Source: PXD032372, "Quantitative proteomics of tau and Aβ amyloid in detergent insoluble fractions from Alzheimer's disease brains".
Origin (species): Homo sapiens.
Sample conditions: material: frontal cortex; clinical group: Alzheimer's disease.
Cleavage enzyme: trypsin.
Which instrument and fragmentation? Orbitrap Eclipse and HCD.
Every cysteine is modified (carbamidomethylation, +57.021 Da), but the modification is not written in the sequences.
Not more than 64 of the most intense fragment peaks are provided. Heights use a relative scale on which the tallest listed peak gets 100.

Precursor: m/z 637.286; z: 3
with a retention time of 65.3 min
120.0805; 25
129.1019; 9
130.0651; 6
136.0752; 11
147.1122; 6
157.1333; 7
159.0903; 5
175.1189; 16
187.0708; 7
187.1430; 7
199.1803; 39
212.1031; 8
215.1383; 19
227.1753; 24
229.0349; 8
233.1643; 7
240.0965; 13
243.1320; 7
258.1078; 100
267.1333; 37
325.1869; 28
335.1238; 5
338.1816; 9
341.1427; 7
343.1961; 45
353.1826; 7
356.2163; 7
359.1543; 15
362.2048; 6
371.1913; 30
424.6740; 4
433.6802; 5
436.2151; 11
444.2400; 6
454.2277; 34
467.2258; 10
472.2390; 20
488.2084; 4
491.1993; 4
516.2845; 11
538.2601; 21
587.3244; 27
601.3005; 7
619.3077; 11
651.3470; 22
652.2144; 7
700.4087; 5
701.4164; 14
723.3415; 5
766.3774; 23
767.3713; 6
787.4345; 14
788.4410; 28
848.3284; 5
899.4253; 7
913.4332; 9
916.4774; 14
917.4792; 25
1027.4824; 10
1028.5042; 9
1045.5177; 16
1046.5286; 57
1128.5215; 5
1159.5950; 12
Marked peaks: 175.1189 is y1 +R, 338.1816 is y2 +Y, 467.2258 is y3 +E, 538.2601 is y4 +A, 651.3470 is y5 +L, 766.3774 is y6 +D, 913.4332 is y7 +F, 1027.4824 is y8 +N, 1128.5215 is y9 +T, 335.1238 is b5 2+, 491.1993 is b4-H2O, 652.2144 is b5-NH3, 433.6802 is b7-NH3 2+, 120.0805 is Imm-F, 136.0752 is Imm-Y
Peptide: QNEHCLTNFDLAEYR 99%
Mods: only the fixed ones
Share of listed intensity explained: 18%
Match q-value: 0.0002
Taxon: Homo sapiens
Observed mass: 1908.836 Da
Residues the ladder does not order: Q1-C5
Probable second peptide in the scan: LLEESIANLNR, 2+, precursor 636.35. Ions: 227.1753 is b2, 356.2163 is b3, 516.2845 is y4, 587.3244 is y5, 700.4087 is y6, 916.4774 is y8